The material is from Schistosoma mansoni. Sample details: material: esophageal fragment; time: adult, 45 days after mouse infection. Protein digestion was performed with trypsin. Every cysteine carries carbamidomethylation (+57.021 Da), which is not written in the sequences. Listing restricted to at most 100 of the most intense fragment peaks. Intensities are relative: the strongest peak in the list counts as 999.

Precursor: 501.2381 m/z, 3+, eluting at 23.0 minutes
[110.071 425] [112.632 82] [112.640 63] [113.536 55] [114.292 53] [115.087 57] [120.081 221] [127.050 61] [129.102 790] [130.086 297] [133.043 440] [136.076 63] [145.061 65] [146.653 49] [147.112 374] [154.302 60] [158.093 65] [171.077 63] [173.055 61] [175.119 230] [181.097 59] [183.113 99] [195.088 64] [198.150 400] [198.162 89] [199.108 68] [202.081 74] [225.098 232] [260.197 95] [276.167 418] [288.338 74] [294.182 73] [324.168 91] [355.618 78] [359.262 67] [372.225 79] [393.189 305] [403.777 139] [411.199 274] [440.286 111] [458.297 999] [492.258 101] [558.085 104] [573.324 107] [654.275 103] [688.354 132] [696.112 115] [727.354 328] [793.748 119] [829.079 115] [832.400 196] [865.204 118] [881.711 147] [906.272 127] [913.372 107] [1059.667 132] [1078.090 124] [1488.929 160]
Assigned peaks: 110.071: immonium H | 129.102: y1-H2O | 130.086: y1-NH3 | 133.043: immonium C(cam) | 147.112: y1 | 260.197: y2 | 324.168: b3 | 393.189: b4-H2O | 411.199: b4 | 440.286: y4-H2O | 458.297: y4 | 492.258: b5-H2O | 573.324: y5 | 688.354: y6 | 727.354: y7-H2O | 832.400: y8
Peptide call: VSHSVCSGDDPTIK, probability 99%
PTMs: only the fixed ones | Molecular formula: C61H100N18O24S | Calculated monoisotopic mass: 1500.6879 Da | Error: +3.1 ppm | Bond coverage: 8 of 13 | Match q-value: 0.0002 | From protein: pseudouridine 5'-phosphatase (G4VJE6) | Position in protein: 131-144 | Observed mass: 1500.692 Da